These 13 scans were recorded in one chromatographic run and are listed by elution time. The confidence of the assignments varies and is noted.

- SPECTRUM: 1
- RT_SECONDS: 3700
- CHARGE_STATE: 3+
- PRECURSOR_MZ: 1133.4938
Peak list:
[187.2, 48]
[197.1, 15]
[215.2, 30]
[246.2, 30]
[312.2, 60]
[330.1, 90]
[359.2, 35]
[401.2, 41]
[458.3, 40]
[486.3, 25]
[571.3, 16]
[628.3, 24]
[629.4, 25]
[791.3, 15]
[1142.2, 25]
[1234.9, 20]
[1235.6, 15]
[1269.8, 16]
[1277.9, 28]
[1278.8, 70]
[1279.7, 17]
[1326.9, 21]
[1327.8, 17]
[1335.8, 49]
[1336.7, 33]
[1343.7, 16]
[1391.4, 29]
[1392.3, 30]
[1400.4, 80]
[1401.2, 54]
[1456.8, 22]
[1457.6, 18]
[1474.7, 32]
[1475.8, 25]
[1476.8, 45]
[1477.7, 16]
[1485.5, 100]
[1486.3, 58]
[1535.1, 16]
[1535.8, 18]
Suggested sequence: LTDVGIEDSGEYM[+15.9949]CEAQN[-17.0265]EAGSDHCSSIVIVK - long shot, 20% or LTDVGIEDSGEYM[+15.9949]CEAQ[-17.0265]NEAGSDHCSSIVIVK - long shot, 15%
Precursor neutral mass: 3397.460 Da
Identified fragments, taking the likeliest candidate: y28^2 1485.5, b3 330.1, y26^2 1400.4, y24^2 1278.8, b3-18 312.2, y25^2 1335.8, a2 187.2, a4 401.2, y4 458.3, y3 359.2, y2 246.2, b2 215.2, y21^2 1142.2, b5 486.3, y23^2 1234.9, y24-18^2 1269.8, y29^2 1535.1, y5 or a6 571.3, b2-18 197.1

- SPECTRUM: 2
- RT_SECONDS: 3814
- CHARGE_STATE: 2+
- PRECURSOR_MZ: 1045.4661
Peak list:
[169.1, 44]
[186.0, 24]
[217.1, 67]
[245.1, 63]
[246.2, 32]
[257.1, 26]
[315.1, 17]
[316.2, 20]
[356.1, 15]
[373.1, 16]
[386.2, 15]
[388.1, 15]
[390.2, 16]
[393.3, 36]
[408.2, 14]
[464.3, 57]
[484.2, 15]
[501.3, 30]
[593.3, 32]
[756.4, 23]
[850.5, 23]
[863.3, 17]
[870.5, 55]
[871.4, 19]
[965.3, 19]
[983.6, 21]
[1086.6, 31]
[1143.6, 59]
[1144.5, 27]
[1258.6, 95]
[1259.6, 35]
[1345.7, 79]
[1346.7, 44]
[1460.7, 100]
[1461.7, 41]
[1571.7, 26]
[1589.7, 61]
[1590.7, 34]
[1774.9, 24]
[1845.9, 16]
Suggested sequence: LMAGQEDSN[+0.9840]GCINYEAFVK - very likely, 85%
Precursor neutral mass: 2088.918 Da
Identified fragments: y13 1460.7, y11 1258.6, y12 1345.7, a2 217.1, b2 245.1, y14 1589.7, y10 1143.6, y4 464.3, y7 870.5, y12 M+1 1346.7, y13 M+1 1461.7, y3 393.3, y11 M+1 1259.6, y14 M+1 1590.7, y5 593.3, y9 1086.6, b5 501.3, y10 M+1 1144.5, y14-18 1571.7, y16 1774.9, y6 756.4, y15-18^2 850.5, y8 983.6, b3 316.2, y7 M+1 871.4, y17 1845.9, b4 373.1, b5-17 484.2

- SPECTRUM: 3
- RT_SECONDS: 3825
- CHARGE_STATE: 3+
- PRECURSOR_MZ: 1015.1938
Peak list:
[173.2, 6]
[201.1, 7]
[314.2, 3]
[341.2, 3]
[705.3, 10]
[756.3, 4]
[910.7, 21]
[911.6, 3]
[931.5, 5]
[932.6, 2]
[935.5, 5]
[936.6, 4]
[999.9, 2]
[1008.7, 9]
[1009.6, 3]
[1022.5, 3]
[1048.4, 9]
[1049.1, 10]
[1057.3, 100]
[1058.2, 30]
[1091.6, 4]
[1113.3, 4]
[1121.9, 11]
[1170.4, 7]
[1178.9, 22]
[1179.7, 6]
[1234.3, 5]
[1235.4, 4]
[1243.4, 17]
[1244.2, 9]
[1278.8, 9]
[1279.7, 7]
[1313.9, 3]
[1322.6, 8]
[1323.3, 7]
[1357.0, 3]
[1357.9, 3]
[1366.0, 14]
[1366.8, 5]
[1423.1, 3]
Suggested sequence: SLLSSAENEPPVPLVSNW[+31.9898]RPPQPINNR - very likely, 85%
Modifications: dioxidation on W18
Precursor error: +2.4 ppm
Protein's organism: Homo sapiens
Precursor neutral mass: 3042.560 Da
Order not shown by the fragments: S1-L2, P11-V12, P13-W18, P20-R27
Identified fragments: y18^2 1057.3, y20^2 1178.9, y15^2 910.7, y21^2 1243.4, y24^2 1366.0, y19^2 1121.9, y18^3 705.3, y18-18^2 1048.4, y22^2 1278.8, y17^2 1008.7, y23^2 1322.6, b2 201.1, a2 173.2, b9 931.5, y8 935.5, y21-18^2 1234.3, y9 1091.6, y8 M+1 936.6, b3 314.2, b9 M+1 932.6

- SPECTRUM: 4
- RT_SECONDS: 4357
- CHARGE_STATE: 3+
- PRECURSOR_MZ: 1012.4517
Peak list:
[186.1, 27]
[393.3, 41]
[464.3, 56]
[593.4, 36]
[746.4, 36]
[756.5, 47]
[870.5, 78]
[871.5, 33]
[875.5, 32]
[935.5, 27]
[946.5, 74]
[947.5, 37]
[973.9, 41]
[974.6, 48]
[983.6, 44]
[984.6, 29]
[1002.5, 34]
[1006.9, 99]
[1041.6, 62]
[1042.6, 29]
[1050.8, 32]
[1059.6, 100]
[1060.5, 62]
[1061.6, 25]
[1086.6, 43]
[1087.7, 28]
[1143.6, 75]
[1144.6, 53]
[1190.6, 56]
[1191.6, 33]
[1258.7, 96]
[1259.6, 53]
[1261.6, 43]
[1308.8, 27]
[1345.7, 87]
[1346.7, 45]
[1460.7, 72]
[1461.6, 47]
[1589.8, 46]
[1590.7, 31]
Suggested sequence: MKEEEVEALMAGQEDSN[+0.9840]GCINYEAFVK - likely, 65% or MKEEEVEALMAGQEDSNGCIN[+0.9840]YEAFVK - long shot, 20%
Protein's organism: Homo sapiens
Precursor neutral mass: 3034.333 Da
Identified fragments, taking the likeliest candidate: b9 1059.6, parent-18^3 1006.9, y11 1258.7, y12 1345.7, y7 870.5, y10 1143.6, b8 946.5, y13 1460.7, b9 M+1 1060.5, y4 464.3, b10 1190.6, y10 M+1 1144.6, y6 756.5, y13 M+1 1461.6, y14 1589.8, y12 M+1 1346.7, y8 983.6, b11 1261.6, y9 1086.6, y3 393.3, b8 M+1 947.5, b6 746.4, y5 593.4, b10 M+1 1191.6, y7 M+1 871.5, b7 875.5, y14 M+1 1590.7, y8 M+1 984.6, y9 M+1 1087.7, b3-18^2 186.1

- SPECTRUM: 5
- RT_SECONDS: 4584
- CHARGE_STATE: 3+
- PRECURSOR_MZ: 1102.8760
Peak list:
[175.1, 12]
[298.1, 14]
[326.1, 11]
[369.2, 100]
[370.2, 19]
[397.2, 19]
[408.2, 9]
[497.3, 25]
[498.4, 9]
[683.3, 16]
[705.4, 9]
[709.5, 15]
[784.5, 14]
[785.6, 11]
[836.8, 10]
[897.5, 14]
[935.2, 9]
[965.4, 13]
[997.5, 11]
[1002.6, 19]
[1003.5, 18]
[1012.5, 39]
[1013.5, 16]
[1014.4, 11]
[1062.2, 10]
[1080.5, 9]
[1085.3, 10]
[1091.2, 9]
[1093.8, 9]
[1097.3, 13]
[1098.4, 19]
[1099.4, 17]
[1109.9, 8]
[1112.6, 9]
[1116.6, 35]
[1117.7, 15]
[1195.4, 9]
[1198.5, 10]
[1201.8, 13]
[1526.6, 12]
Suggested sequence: DPIAKPSPPVNPEAIDTTC[+47.9847]NSVDLTWQPPR - long shot, 35%
Precursor neutral mass: 3305.606 Da
Identified fragments: y3 369.2, y8 1012.5, b11 1116.6, y4 497.3, b4 397.2, b21^2 1098.4, y3 M+1 370.2, b10 1002.6, y8 M+1 1013.5, y5 683.3, b11 M+1 1117.7, y6 784.5, y7 897.5, a3 298.1, y1 175.1, b3 326.1, y10 1198.5, y4 M+1 498.4

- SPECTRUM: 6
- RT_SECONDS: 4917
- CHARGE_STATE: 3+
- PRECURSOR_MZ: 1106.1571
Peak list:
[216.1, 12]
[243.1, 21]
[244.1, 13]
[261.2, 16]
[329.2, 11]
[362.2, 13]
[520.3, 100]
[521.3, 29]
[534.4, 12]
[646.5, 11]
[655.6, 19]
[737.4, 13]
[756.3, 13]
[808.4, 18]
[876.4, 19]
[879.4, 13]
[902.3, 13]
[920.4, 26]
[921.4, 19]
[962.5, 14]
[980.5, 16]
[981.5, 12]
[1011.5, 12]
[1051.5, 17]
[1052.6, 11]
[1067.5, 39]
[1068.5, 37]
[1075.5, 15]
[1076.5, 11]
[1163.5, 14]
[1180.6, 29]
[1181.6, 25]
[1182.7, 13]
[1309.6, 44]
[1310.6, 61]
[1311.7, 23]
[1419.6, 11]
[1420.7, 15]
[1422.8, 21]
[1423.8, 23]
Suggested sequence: FSFHDNTAFLEISQLEGTDSGTYTC[+31.9898]SATNK - toss-up, 40%
Precursor neutral mass: 3315.449 Da
Identified fragments: y5 520.3, b11 1309.6, b9 1067.5, y5 M+1 521.3, b10 1180.6, b8 920.4, b10 M+1 1181.6, b12 M+1 1423.8, b12 1422.8, y2-18 243.1, b8 M+1 921.4, b11^2 655.6, b15^2 876.4, y2 261.2, b10-17 1163.5, y8-17 or b8-18 902.3, y3 362.2, y7 756.3, b9^2 534.4, y14-18 1419.6

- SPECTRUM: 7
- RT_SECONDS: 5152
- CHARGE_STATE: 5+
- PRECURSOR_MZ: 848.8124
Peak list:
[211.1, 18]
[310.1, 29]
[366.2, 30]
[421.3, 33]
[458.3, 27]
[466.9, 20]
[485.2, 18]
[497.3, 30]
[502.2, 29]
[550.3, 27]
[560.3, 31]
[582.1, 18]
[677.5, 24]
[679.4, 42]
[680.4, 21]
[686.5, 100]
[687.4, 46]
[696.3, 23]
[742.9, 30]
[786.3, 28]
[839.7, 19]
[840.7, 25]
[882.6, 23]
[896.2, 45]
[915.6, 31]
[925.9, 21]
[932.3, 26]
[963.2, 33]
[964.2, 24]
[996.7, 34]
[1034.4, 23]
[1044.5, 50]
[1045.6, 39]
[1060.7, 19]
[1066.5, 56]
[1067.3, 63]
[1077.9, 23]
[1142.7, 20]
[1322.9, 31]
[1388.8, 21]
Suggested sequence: none found
Precursor neutral mass: 4239.026 Da

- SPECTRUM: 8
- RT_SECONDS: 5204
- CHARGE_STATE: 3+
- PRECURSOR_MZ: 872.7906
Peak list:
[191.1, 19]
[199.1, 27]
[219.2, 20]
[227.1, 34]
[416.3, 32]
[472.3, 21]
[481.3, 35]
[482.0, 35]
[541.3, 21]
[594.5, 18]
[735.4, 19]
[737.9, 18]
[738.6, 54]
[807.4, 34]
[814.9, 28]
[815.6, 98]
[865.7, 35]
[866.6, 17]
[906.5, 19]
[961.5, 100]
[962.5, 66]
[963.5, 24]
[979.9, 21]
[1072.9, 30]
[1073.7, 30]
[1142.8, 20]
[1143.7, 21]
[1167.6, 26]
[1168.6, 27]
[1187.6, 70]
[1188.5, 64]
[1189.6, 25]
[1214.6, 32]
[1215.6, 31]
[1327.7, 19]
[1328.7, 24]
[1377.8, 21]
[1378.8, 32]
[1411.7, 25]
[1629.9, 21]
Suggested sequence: APCTVSVLDTPGPPINFVFEDIRK as its M+1 isotope - likely, 80% or APCTVSVLDTPGPPIN[+0.9840]FVFEDIRK - long shot, 5%
Protein's organism: Homo sapiens
Precursor neutral mass: 2615.350 Da (M+1 peak)
Identified fragments, taking the likeliest candidate: y15^2 865.7, y6 807.4, y3 416.3, y19^2 1072.9, y14^2 814.9, y9 1167.6, y11 1377.8, b6-18 541.3, b5 472.3, y17^2 979.9, y7 906.5, y12^2 737.9

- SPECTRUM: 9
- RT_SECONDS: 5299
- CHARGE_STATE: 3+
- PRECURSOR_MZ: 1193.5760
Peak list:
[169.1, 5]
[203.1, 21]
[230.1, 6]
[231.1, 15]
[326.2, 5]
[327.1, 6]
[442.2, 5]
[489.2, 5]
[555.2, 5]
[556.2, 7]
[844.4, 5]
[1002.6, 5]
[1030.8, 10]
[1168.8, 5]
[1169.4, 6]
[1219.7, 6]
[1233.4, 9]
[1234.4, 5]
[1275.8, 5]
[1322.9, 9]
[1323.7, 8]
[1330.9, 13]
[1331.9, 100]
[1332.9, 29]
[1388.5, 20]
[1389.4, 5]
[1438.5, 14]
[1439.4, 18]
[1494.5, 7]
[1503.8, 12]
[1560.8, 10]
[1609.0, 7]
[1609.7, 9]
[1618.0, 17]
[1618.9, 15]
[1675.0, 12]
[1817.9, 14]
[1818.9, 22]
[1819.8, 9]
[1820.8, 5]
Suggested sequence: VMIDN[+0.9840]ETLPVEYLGGKPLCMNQYYQILSSCR - long shot, 20% or VMIDNETLPVEYLGGKPLCMN[+0.9840]QYYQILSSCR - long shot, 15% or VMIDNETLPVEYLGGKPLCMNQ[+0.9840]YYQILSSCR - long shot, 10% or VMIDNETLPVEYLGGKPLCMNQYYQILSSCR as its M+1 isotope - long shot, 10%
Precursor neutral mass: 3577.706 Da
Identified fragments, taking the likeliest candidate: y23^2 1331.9, y15 1818.9, a2 203.1, y24^2 1388.5, y28^2 1618.0, b2 231.1, y25^2 1438.5, y29^2 1675.0, y18^2 1030.8, y27^2 1560.8, y21^2 1233.4, y23-18^2 1322.9, y15 M+1 1819.8, y28-18^2 or y28-17^2 1609.7, y26-18^2 1494.5, b5-18 556.2, b4^2 230.1, y20^2 1169.4, b3-18 326.2

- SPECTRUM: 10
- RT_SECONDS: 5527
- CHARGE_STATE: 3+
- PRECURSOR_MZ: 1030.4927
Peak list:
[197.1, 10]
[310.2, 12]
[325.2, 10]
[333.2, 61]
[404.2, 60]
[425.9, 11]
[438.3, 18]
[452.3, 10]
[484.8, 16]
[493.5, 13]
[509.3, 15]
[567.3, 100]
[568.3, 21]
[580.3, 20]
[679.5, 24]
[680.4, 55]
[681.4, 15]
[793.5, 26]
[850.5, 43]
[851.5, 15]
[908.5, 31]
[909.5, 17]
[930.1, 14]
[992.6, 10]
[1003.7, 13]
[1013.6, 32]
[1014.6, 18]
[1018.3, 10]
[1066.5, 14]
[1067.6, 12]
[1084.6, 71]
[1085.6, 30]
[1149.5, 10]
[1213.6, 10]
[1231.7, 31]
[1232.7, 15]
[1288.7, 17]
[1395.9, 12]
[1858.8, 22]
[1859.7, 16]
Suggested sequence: KPVIAAVNGYAFGGGCE[-18.0106]LAM[+15.9949]MCDIIYAGEK - long shot, 20% or KPVIAAVNGYAFGGGCE[-18.0106]LAMM[+15.9949]CDIIYAGEK - long shot, 10% or KPVIAAVNGYAFGGGCELAM[+15.9949]MCD[-18.0106]IIYAGEK - long shot, 5%
Precursor neutral mass: 3088.456 Da
Identified fragments, taking the likeliest candidate: y5 567.3, b11 1084.6, y3 333.2, y4 404.2, y6 680.4, b9 850.5, b10 1013.6, y8 908.5, b12 1231.7, b11 M+1 1085.6, b8 or y7 793.5, b7 679.5, y18 1858.8, y5 M+1 568.3, b6 580.3, b10 M+1 1014.6, b4 438.3, y8 M+1 909.5, b13 1288.7, y18 M+1 1859.7, b9 M+1 851.5, b5 509.3, y6 M+1 681.4, b12 M+1 1232.7, y18^2 930.1, y19^2 1003.7, b9^2 425.9, b3 325.2

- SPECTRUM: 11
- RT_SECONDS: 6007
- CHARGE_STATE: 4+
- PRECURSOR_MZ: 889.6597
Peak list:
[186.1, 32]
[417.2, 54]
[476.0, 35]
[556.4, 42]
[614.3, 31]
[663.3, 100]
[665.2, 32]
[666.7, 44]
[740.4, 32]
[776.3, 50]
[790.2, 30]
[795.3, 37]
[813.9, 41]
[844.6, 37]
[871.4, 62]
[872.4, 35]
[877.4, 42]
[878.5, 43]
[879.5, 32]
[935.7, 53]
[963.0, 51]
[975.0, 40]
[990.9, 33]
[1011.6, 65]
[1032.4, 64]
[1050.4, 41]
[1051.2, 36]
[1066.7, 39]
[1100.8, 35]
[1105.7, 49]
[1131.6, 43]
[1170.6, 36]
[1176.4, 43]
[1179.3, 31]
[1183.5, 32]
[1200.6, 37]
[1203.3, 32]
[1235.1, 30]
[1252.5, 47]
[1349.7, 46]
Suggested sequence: AGGANSNVFSM[+15.9949]FEQTQIQ[+0.9840]EFKEAFTIMDQNR - toss-up, 50% or AGGANSNVFSM[+15.9949]FEQTQ[+0.9840]IQEFKEAFTIMDQNR - long shot, 15% or AGGAN[+0.9840]SNVFSM[+15.9949]FEQTQIQEFKEAFTIMDQNR - long shot, 5% or AGGANSNVFSM[+15.9949]FEQ[+0.9840]TQIQEFKEAFTIMDQNR - long shot, 5%
Precursor neutral mass: 3554.610 Da
Identified fragments, taking the likeliest candidate: y5 663.3, y3 417.2, y6 776.3, y20^2 1252.5, y7 877.4, y17^2 1050.4, y27^3 1100.8, b3 186.1, y19^2 1179.3

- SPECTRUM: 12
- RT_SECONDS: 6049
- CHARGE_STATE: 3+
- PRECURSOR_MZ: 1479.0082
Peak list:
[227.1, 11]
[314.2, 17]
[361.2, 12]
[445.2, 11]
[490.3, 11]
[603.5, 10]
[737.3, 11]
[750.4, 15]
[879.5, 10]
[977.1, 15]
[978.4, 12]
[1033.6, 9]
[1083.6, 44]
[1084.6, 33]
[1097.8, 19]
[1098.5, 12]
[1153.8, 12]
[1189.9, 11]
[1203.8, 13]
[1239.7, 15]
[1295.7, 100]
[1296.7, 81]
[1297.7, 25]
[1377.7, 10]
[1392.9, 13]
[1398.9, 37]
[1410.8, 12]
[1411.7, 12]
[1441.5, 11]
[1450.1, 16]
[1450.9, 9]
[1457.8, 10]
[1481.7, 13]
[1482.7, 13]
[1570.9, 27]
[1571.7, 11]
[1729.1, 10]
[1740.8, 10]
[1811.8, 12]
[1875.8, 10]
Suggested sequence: LKPESMYETWEDDM[+15.9949]DGIHIVAFAEEADPDGFEFLETLK as its M+1 isotope - likely, 70% or LKPESM[+15.9949]YETWEDDMDGIHIVAFAEEADPDGFEFLETLK as its M+1 isotope - long shot, 10%
Protein's organism: Homo sapiens
Precursor neutral mass: 4434.003 Da (M+1 peak)
Identified fragments, taking the likeliest candidate: y11 1295.7, y11 M+1 1296.7, y9 1083.6, y9 M+1 1084.6, b18^2 1097.8, y6 750.4, b20^2 1203.8, y13 1481.7, y13 M+1 1482.7, y12 1410.8, y3 361.2, y12 M+1 1411.7, b19^2 1153.8, b8 978.4, y21^2 1189.9, y4 490.3, y5 603.5, y30^2 1729.1, y7 879.5

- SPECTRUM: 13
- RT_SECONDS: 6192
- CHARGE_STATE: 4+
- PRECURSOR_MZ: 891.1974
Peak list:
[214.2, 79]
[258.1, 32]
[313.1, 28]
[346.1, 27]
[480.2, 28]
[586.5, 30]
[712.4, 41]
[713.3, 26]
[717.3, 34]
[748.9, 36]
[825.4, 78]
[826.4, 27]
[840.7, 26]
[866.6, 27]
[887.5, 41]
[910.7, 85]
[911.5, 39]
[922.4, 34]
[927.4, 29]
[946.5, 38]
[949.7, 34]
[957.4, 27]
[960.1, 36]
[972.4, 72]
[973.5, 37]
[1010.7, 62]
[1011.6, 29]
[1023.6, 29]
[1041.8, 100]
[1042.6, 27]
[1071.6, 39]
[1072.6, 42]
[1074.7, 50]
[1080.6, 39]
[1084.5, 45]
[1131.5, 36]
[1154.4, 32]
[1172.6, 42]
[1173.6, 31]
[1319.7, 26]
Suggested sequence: VNVKNEEIDEMIKEAPGPINFTVFLTMFGEK, carrying a sodium ion in place of a proton (+21.982 Da) at an undetermined site - very likely, 90%
Protein's organism: Homo sapiens
Precursor neutral mass: 3560.760 Da
Identified fragments: b2 214.2, y7 825.4, y8 972.4, y18^2 1010.7, y19^2 1074.7, y10 1172.6, y6 712.4, y9 1071.6, y8 M+1 973.5, b17^2 960.1, y20^2 1131.5, y10 M+1 1173.6, b9-18 1023.6, b3 313.1, y4 480.2, y7 M+1 826.4, y11 1319.7

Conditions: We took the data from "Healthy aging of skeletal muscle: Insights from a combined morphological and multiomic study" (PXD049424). Organism(s): Homo sapiens. Sample conditions: material: skeletal muscle biopsy; clinical group: healthy (no neuromuscular disorder); extract: whole tissue protein lysate, tryptic digest. Digestion was done with trypsin. The fragmentation method was HCD, and the measurements were made on Orbitrap Fusion Lumos. MS2 resolution: low (0.5 m/z tolerance).